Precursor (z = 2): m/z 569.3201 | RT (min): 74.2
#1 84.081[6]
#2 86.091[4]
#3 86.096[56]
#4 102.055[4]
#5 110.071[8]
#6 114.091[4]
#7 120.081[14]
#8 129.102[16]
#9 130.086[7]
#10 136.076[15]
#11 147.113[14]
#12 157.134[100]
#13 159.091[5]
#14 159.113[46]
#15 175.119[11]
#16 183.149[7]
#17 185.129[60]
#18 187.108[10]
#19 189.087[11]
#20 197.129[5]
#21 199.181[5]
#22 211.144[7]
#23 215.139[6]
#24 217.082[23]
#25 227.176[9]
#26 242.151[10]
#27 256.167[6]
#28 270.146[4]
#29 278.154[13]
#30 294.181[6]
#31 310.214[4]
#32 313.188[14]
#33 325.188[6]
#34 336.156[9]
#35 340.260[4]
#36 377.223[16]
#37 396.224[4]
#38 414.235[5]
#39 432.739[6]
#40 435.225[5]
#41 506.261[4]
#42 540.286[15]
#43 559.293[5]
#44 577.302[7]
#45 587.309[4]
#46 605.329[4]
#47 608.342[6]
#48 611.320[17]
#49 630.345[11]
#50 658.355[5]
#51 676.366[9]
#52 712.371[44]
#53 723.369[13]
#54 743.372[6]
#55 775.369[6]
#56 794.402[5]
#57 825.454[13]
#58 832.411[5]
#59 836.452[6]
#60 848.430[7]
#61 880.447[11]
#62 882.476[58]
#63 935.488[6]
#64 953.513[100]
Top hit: ALAGLTAYVMK
Chance of being right: 99%
Modifications: none
Formula: C52H88N12O14S
Precursor mass error: -0.6 ppm
Explained intensity: 66%
Protein: Ribosomal L1p/L10e family protein (TGME49_314750, A0A125YLK2)
Protein positions: 116-126
Neutral mass: 1136.626 Da
Residues whose order the peaks leave open: A1-L2
Fragment annotation:
84.08,imm. K-NH3
86.10,imm. L/I
129.10,y1-H2O
130.09,y1-NH3
136.08,imm. Y
147.11,y1
157.13,a2
185.13,b2
197.13,LT-H2O internal
215.14,LT internal
242.15,LAG internal
256.17,b3
278.15,y2
313.19,b4
336.16,TAY internal
377.22,y3
432.74,y8-H2O^2
435.23,TAYV internal
540.29,y4
611.32,y5
712.37,y6
825.45,y7
882.48,y8
953.51,y9

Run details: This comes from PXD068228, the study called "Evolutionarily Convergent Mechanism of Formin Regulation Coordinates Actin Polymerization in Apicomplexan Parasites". The sample was taken from Toxoplasma gondii ME49. The sample: strain: ME49; extract: in-gel tryptic digest. Proteolytic enzyme: trypsin. These spectra were measured on Orbitrap Eclipse.